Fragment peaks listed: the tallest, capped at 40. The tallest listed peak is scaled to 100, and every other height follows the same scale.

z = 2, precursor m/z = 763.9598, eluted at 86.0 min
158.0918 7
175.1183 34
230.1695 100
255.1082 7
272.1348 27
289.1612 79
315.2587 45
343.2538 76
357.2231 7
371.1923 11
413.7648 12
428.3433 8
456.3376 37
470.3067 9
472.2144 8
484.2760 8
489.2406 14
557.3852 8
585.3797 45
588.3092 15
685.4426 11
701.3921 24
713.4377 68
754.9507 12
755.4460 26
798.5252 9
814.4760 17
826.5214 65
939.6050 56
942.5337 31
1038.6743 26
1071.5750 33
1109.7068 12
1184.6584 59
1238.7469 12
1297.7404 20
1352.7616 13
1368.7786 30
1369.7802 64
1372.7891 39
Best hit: [TMT6plex]-LLEQILVAENR (prob. 99%)
PTMs: a TMT 6/10/11-plex tag on the N-terminus
Monoisotopic mass: 1525.9031 Da
Error: +1.3 ppm
Bonds covered: 10 of 10
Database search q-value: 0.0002
Residues whose order the peaks leave open: none
Peaks accounted for: 158.0918 -> y1-NH3; 175.1183 -> y1; 230.1695 -> cleaved tag; 272.1348 -> y2-NH3; 289.1612 -> y2; 315.2587 -> a1; 343.2538 -> b1; 371.1923 -> int(LEQ); 428.3433 -> a2; 456.3376 -> b2; 472.2144 -> y4-NH3; 484.2760 -> int(LEQI); 489.2406 -> y4; 557.3852 -> a3; 585.3797 -> b3; 588.3092 -> y5; 685.4426 -> a4; 701.3921 -> y6; 713.4377 -> b4; 754.9507 -> precursor-H2O 2+; 755.4460 -> precursor-NH3 2+; 798.5252 -> a5; 814.4760 -> y7; 826.5214 -> b5; 939.6050 -> b6; 942.5337 -> y8; 1038.6743 -> b7; 1071.5750 -> y9; 1109.7068 -> b8; 1184.6584 -> y10; 1238.7469 -> b9

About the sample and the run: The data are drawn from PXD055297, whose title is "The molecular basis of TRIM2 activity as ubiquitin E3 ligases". The study covers Homo sapiens and Mus musculus. The sample: method: TMT isobaric labelling, high pH reversed-phase fractionation, nanoLC-MS/MS DDA; fraction: fraction 3. Cleaved with trypsin. The experiment used HCD for fragmentation.